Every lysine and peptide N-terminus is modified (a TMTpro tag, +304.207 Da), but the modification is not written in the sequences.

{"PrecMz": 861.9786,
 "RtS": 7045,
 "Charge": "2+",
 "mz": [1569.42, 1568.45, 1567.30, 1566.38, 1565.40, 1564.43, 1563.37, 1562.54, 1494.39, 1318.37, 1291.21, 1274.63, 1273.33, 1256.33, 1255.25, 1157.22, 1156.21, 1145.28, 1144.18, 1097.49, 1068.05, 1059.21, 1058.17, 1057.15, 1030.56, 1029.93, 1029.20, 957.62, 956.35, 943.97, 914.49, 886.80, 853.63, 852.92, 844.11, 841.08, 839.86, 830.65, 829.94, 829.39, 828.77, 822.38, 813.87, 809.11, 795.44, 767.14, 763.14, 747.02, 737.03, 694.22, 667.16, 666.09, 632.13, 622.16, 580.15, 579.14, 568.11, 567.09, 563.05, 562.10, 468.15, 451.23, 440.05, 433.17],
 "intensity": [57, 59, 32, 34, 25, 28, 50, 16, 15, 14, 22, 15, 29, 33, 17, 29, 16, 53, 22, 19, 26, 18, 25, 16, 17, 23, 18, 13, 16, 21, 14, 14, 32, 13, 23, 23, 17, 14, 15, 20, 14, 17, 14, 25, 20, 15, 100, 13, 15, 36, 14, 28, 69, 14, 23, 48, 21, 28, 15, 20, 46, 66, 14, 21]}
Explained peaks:
m/z 451.23: y1 +K
m/z 579.14: y2 +Q
m/z 694.22: y3 +D
m/z 809.11: y4 +D
m/z 956.35: y5 +F
m/z 1057.15: y6 +T
m/z 1156.21: y7 +V
m/z 468.15: b1 +Y
m/z 567.09: b2 +V
m/z 666.09: b3 +V
m/z 767.14: b4 +T
m/z 914.49: b5 +F
m/z 1029.20: b6 +D
m/z 433.17: y1-H2O
m/z 562.10: y2-NH3
m/z 440.05: a1
m/z 1255.25: y8 or b8-NH3
m/z 852.92: p-H2O(2+)
m/z 853.63: p-NH3(2+)
m/z 580.15: y2 iso1
m/z 667.16: b3 iso1
Sequence: YVVTFDDQK (very high)
Modifications: only the fixed ones
Theoretical neutral mass: 1721.9485 Da
Mass error: -3.4 ppm
Explained intensity: 32%
Backbone bonds with an ion: 8 of 8
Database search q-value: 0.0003
From protein: Gp2.22 (2.22, B6V2Z4)
Residues: 41-49
Taxon: Bacillus phage

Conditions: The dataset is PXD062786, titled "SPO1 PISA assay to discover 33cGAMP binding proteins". Sample: Bacillus phage SPO1. Recorded for this sample: material: phage-infected cell lysate; extract: soluble protein after heat treatment (PISA); multiplexed conditions: buffer control, 3′3′-cGAMP 200 µM, 3′3′-cGG 200 µM; heat gradient 48–58 °C. Cleavage enzyme: trypsin. MS/MS on Orbitrap Eclipse, fragmentation by CID. Fragment m/z values are accurate only to about 0.5.